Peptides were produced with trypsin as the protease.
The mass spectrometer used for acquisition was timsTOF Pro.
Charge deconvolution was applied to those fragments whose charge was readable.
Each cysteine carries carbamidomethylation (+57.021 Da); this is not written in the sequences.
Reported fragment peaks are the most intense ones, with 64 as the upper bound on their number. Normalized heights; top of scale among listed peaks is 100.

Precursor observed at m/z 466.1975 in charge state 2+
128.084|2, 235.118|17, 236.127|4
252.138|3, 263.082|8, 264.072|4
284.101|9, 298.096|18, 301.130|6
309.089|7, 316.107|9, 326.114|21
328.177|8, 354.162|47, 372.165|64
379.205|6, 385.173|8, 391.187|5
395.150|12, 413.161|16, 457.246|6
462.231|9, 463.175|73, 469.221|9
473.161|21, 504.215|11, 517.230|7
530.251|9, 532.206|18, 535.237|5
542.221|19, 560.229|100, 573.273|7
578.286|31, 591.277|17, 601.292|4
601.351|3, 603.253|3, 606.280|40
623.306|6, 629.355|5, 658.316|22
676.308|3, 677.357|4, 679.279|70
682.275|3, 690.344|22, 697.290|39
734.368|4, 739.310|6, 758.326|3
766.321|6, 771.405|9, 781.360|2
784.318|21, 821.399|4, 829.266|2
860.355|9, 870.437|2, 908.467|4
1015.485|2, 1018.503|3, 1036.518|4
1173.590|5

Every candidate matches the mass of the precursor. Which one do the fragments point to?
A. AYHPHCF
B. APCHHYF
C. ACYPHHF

(A)
The number of matched b and y ions is 10 for A, 3 for B and 2 for C.

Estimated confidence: firm
Peak assignments:
- y2, 326.114
- y3, 463.175
- y4, 560.229
- y5, 697.290
- y6, 860.355
- b3, 372.165
- b4, 469.221
- b4^2+, 235.118
- b5, 606.280
- b6, 766.321
- y4-H2O, 542.221
- b3-H2O, 354.162
- a5, 578.286
- int. HC, 298.096
- int. YH, 301.130
- int. PHC, 395.150
- int. HPHC, 532.206